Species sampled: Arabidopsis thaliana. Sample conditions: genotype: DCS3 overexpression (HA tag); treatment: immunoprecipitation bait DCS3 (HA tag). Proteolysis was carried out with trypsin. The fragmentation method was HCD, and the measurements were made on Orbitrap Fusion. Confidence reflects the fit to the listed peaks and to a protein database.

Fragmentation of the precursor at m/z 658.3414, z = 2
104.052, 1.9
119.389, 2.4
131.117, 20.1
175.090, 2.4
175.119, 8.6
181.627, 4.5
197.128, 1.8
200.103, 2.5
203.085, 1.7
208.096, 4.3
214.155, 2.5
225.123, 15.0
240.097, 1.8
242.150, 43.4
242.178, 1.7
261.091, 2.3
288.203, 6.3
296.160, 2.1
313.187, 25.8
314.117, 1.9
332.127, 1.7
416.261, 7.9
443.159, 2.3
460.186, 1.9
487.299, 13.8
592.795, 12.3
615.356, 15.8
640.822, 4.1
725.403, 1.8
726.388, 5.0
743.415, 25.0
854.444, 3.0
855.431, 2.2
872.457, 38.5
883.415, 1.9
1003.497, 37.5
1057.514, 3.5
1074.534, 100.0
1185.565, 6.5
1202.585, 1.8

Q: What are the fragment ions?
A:
1074.534  y9
242.150  b2
872.457  y7
1003.497  y8
313.187  b3
743.415  y6
615.356  y5
225.123  b2-17
487.299  y4
592.795  y10-18^2
175.119  y1
416.261  y3
1185.565  y10-17
288.203  y2
726.388  y6-17
1057.514  y9-17
854.444  y7-18
200.103  int. QA
214.155  a2
175.090  int. AM-28
261.091  int. ME
855.431  y7-17
296.160  b3-17
314.117  int. AME-18
104.052  Imm-M
460.186  int. QAME
1202.585  y10
332.127  int. AME
203.085  int. AM

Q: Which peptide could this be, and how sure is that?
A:
- LQAMEQQAQLR [0.99]

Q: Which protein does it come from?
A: bZIP transcription factor 30 (BZIP30, Q9SIG8), residues 437 to 447; number of other genes with the same peptide: 8.

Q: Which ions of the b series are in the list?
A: b2 and b3.

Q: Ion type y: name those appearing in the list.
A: y1, y2, y3, y4, y5, y6, y7, y8, y9 and y10.